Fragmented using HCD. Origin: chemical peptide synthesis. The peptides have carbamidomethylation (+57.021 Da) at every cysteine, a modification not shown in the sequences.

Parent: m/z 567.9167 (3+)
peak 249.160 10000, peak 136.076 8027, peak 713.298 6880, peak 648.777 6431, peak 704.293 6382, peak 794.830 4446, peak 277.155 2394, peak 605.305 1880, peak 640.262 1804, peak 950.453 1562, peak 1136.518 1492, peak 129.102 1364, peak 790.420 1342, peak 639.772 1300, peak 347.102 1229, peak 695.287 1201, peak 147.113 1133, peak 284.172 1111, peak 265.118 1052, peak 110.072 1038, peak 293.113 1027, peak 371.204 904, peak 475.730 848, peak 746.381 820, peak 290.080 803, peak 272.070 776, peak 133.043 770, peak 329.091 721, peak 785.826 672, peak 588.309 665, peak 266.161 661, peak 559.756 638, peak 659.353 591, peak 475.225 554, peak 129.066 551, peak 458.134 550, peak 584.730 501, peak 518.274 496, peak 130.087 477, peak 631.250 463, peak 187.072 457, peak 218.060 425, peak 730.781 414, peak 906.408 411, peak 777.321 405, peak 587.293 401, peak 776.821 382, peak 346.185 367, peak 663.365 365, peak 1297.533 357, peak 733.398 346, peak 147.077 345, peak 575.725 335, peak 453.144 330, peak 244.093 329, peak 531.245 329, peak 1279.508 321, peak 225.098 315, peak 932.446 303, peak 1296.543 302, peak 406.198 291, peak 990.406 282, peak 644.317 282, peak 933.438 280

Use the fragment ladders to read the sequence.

The precursor ion at m/z 567.9167 carries charge 3+, so its neutral mass is 1700.728 Da.

Reading the y ions from the C-terminus, with water plus a proton (19.018) as the start:
y1 147.113: +128.095 = K
y2 284.172: +137.059 = H
y3 371.204: +87.032 = S
y4 518.274: +147.070 = F
y5 605.305: +87.031 = S
y6 733.398: +128.093 = K
y7 790.420: +57.022 = G
y8 950.453: +160.033 = C(+57.02)
y(n) 1136.518: +186.065 = a gap consistent with W, or A + D, or E + G
y(n) 1296.543: +160.025 = C(+57.02)
What is left from the last y ion to MH+: 405.19 = an open gap

Reading from the N-terminal end, the b series starts at a proton (1.007):
b2 277.155: +276.148 = a gap consistent with L/I + Y
b3 406.198: +129.043 = E

Sequence with mass gaps: <276.148>EC<186.065>CGKSFSHK.

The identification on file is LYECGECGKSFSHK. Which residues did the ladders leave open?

Gap 276.148 -> LY (276.147)
Gap 186.065 -> GE (186.064)
Total: 1700.729 Da calculated, 1700.728 Da from the precursor.

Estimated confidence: near certain
Marked peaks: [(147.113, "y(1)"), (284.172, "y(2)"), (371.204, "y(3)"), (518.274, "y(4)"), (605.305, "y(5)"), (733.398, "y(6)"), (790.420, "y(7)"), (950.453, "y(8)"), (475.730, "y(8)(2+)"), (1136.518, "y(10)"), (1296.543, "y(11)"), (648.777, "y(11)(2+)"), (713.298, "y(12)(2+)"), (794.830, "y(13)(2+)"), (277.155, "b(2)"), (406.198, "b(3)"), (129.102, "y(1)-H2O"), (130.087, "y(1)-NH3"), (266.161, "y(2)-H2O"), (587.293, "y(5)-H2O"), (932.446, "y(8)-H2O"), (531.245, "y(9)-H2O(2+)"), (559.756, "y(10)-H2O(2+)"), (639.772, "y(11)-H2O(2+)"), (640.262, "y(11)-NH3(2+)"), (704.293, "y(12)-H2O(2+)"), (785.826, "y(13)-H2O(2+)"), (249.160, "a(2)"), (187.072, "internal-GE"), (218.060, "internal-CG"), (225.098, "internal-SH"), (265.118, "internal-YE-CO"), (272.070, "internal-EC-H2O"), (290.080, "internal-EC"), (293.113, "internal-YE"), (329.091, "internal-ECG-H2O"), (347.102, "internal-ECG"), (453.144, "internal-YEC"), (110.072, "H immonium"), (133.043, "C(cam) immonium"), (136.076, "Y immonium")]